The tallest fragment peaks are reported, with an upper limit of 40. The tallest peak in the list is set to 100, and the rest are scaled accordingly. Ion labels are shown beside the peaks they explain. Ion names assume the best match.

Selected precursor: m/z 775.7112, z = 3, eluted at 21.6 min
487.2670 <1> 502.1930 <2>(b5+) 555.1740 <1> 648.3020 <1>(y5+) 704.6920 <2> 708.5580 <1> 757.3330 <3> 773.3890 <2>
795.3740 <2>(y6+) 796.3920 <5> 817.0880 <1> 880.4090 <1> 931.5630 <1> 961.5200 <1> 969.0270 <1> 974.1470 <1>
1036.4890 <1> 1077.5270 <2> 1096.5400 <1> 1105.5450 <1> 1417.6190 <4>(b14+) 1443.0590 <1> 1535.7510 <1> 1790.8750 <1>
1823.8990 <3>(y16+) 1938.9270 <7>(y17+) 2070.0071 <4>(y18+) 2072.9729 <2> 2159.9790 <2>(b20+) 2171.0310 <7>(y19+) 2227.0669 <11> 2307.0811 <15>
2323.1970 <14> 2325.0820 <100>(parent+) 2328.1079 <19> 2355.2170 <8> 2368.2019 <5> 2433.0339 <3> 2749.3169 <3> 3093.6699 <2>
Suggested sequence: PGTMDSVRSGPFGQIFRPDNF
Confidence in the match: weak
Alternatives: PGTMDSVRSGPFGQLFRPDNF [weak]
I/L variants: identical fragment masses.

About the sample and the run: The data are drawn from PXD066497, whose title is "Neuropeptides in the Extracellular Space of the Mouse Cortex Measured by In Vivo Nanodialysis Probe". The biological source of the sample is Mus musculus. Dialysate: collected in capillaries, C18 ZipTip cleanup. Tissue: three-step extraction (water, acidified acetone, 0.25% formic acid). nanoElute C18 column (75 µm x 150 mm), 0.1% formic acid/acetonitrile gradient, timsTOF Pro, DDA-PASEF or PRM-PASEF. Was there a digestion step? No, the peptides were measured without protease treatment. The peptides were measured on timsTOF Pro.